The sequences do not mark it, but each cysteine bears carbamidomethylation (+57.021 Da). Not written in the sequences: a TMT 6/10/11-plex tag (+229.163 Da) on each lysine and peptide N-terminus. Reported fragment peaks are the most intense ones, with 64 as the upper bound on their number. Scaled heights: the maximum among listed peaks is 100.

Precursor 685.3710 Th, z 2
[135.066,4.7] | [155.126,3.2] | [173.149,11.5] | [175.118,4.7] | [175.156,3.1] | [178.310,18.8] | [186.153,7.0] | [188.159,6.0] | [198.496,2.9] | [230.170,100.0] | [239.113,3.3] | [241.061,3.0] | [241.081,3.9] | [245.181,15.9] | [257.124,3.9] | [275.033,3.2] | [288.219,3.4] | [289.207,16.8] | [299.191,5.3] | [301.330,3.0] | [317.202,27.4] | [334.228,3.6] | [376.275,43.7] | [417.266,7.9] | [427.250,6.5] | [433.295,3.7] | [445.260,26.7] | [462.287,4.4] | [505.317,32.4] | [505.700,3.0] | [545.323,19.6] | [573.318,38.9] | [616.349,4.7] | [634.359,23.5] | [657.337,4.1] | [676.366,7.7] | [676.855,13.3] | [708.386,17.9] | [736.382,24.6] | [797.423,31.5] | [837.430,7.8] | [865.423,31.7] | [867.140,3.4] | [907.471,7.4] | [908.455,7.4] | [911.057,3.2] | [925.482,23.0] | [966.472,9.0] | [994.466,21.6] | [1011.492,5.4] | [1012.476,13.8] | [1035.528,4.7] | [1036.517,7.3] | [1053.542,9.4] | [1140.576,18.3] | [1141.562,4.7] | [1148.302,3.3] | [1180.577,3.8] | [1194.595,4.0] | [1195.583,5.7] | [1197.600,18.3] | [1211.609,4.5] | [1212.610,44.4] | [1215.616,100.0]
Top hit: SQQYEEK
ID confidence: near certain, 99%
Lower-ranked matches: none found
Modifications: only the fixed ones
Calculated monoisotopic mass: 1368.7291 Da
Mass error: -1.2 ppm
Share of listed intensity explained: 62%
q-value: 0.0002
Taxon: Mus musculus
Neutral mass: 1368.727 Da
Specificity: one end was not made by the enzyme
Order not shown by the fragments: none
Annotated peaks:
230.170 → intact tag
376.275 → y1
573.318 → b3
505.317 → y2
865.423 → b5
797.423 → y4
317.202 → b1
445.260 → b2
736.382 → b4
634.359 → y3
925.482 → y5
994.466 → b6
545.323 → a3
708.386 → a4
289.207 → a1
676.855 → parent-NH3(2+)
1053.542 → y6
966.472 → a6
417.266 → a2
837.430 → a5
676.366 → parent-H2O(2+)
908.455 → y5-NH3
907.471 → y5-H2O
1036.517 → y6-NH3
427.250 → b2-H2O
1035.528 → y6-H2O
616.349 → y3-H2O
257.124 → QQ internal

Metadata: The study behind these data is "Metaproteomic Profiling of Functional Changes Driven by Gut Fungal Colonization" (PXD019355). Sample: Mus musculus. The proteins were cleaved with trypsin. Spectra were acquired by HCD fragmentation; the instrument was Orbitrap Fusion Lumos.